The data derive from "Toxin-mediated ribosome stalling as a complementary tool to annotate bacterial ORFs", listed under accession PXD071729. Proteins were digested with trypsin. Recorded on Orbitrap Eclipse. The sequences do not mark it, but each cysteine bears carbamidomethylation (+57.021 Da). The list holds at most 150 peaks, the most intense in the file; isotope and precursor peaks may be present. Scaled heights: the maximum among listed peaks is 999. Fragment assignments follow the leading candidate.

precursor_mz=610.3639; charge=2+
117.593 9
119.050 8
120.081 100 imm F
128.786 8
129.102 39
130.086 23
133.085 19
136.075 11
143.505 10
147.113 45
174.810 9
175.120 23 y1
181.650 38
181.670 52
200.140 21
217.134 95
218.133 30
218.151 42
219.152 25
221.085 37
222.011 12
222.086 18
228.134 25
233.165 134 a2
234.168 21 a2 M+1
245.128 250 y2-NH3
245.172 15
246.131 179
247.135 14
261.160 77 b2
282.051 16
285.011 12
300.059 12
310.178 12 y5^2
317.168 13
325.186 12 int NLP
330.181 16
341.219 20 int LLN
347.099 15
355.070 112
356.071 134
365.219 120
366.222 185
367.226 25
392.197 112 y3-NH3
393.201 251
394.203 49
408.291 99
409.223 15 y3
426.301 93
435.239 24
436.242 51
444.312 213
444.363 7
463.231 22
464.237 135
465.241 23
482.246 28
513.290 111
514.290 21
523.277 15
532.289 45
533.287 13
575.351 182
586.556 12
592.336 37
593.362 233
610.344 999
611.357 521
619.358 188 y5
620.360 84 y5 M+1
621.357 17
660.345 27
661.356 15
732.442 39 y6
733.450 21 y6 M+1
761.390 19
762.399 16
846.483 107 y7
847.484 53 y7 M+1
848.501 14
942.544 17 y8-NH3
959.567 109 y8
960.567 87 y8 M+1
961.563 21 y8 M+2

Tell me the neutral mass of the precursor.
1218.713 Da, the result of (m/z minus 1.00728) times 2.

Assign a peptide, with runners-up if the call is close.
* FLLNLPLFSR (high, 99%)